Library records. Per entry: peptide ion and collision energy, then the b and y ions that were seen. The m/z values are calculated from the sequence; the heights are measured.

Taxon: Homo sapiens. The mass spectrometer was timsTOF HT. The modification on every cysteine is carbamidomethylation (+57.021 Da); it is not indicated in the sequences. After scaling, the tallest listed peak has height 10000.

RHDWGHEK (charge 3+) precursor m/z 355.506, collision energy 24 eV
276.155=2864 (y2);294.167=3267 (b2);326.651=3367 (b5++);386.175=4321 (y6++);409.194=10000 (b3)
413.214=2815 (y3);470.236=5576 (y4);595.274=3015 (b4);652.295=6685 (b5);656.315=2111 (y5)
771.342=2362 (y6);789.354=3115 (b6)

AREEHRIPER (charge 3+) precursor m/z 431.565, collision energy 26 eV
390.199=6665 (b6++);401.214=8291 (y3);404.233=9023 (y6++);468.754=10000 (y7++);486.231=5366 (b4)
514.298=4065 (y4);533.275=7319 (y8++);559.789=7236 (b9++);623.290=5205 (b5)

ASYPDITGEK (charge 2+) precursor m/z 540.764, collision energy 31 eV
333.177=4465 (y3);434.225=3523 (y4);547.309=2201 (y5);662.336=3523 (y6);759.388=10000 (y7)

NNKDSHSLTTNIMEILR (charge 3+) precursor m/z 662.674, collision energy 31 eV
288.203=3018 (y2);348.657=5156 (b6++);357.188=5894 (b3);387.731=1859 (y6++);392.173=2280 (b7++)
401.287=2947 (y3);448.715=3403 (b8++);472.215=3157 (b4);499.239=7334 (b9++);530.330=2421 (y4)
545.800=2211 (y9++);549.762=2035 (b10++);559.247=2035 (b5);602.342=2280 (y10++);606.784=3088 (b11++)
661.370=10000 (y5);663.326=7051 (b12++);696.306=3438 (b6);714.387=1404 (y12++);728.846=2491 (b13++)
757.903=6704 (y13++);774.454=4912 (y6);783.338=1754 (b7);793.367=2106 (b14++);815.417=2351 (y14++)
879.464=6597 (y15++);888.497=4666 (y7);896.422=947 (b8);936.486=1578 (y16++);989.545=2771 (y8)
997.470=2561 (b9);1090.593=2598 (y9);1098.517=1685 (b10);1203.677=1614 (y10);1212.560=1438 (b11)
1290.709=2703 (y11)

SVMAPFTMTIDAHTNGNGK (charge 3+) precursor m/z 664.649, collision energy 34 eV
318.148=4102 (b3);389.185=10000 (b4);802.380=5127 (y15++);913.412=4614 (y9);1026.496=3247 (y10)
1127.544=3162 (y11)

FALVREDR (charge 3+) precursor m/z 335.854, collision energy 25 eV
290.146=1868 (y2);337.683=10000 (y5++);394.225=6807 (y6++);419.188=4639 (y3);429.743=6685 (y7++)